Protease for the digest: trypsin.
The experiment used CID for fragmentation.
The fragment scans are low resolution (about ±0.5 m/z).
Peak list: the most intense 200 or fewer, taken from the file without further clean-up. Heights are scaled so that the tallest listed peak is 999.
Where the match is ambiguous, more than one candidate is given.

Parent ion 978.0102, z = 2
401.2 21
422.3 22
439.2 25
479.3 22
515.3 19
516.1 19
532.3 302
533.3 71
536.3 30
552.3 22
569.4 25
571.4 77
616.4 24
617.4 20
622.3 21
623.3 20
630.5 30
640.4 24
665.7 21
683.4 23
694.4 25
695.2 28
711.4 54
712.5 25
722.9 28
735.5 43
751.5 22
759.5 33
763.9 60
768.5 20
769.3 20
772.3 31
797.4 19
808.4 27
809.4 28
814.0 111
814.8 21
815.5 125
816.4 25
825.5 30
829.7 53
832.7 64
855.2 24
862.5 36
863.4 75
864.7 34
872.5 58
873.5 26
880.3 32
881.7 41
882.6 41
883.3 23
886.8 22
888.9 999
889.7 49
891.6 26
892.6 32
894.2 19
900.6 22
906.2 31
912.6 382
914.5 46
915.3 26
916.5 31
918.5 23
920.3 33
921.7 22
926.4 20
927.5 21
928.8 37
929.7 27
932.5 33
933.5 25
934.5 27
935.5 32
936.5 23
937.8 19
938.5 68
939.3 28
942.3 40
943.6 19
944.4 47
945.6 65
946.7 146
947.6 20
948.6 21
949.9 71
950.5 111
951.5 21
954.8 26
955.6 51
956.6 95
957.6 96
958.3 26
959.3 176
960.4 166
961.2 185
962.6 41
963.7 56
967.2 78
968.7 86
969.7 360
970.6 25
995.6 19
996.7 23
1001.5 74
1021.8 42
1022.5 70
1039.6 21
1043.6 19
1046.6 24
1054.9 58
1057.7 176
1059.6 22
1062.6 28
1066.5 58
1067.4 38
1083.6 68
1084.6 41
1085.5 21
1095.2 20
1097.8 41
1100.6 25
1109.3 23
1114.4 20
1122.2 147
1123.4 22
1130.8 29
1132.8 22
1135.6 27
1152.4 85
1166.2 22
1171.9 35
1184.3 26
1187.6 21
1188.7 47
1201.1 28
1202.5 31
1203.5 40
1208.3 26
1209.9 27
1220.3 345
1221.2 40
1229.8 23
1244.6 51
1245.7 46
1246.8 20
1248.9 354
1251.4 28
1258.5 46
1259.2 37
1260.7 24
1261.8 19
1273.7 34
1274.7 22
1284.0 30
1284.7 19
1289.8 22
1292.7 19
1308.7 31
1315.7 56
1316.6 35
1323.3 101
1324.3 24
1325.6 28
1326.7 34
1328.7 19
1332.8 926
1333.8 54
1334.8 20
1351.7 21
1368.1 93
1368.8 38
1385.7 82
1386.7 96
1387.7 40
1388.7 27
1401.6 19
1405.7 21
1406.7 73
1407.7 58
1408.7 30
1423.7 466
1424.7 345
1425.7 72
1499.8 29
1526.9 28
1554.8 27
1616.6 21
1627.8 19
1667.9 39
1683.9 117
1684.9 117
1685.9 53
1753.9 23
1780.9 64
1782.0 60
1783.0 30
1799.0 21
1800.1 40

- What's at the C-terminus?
  Arginine, written R.

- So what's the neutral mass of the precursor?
  By the relation M = (m/z − 1.00728) × 2, M is 1954.006 Da.

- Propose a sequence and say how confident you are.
  RDAILAAGGGGGSPAGDMLLR (prob. 99%)

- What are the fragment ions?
  y3 at 401.2 | b4-17 at 439.2 | y4-17 at 515.3 | y4 at 532.3 | y4 iso1 at 533.3 | b5-17 at 552.3 | b5 at 569.4 | b6 at 640.4 | a7 at 683.4 | b7-17 at 694.4 | b7 at 711.4 | b7 iso1 at 712.5 | b8-17 at 751.5 | b9-17 at 808.4 | b9 at 825.5 | y8 at 872.5 | y8 iso1 at 873.5 | y9 at 959.3 | b13-17 at 1066.5 | b13-17 iso1 at 1067.4 | b13 at 1083.6 | b13 iso1 at 1084.6 | y13 at 1187.6 | y14 at 1244.6 | y14 iso1 at 1245.7 | b16 at 1308.7 | y15 at 1315.7 | y15 iso1 at 1316.6 | y16 at 1386.7 | y16 iso1 at 1387.7 | b17-18 at 1405.7 | b17-17 at 1406.7 | b17-17 iso1 at 1407.7 | b17 at 1423.7 | b17 iso1 at 1424.7 | y17 at 1499.8 | b18 at 1554.8 | b19 at 1667.9 | y19 at 1683.9 | y19 iso1 at 1684.9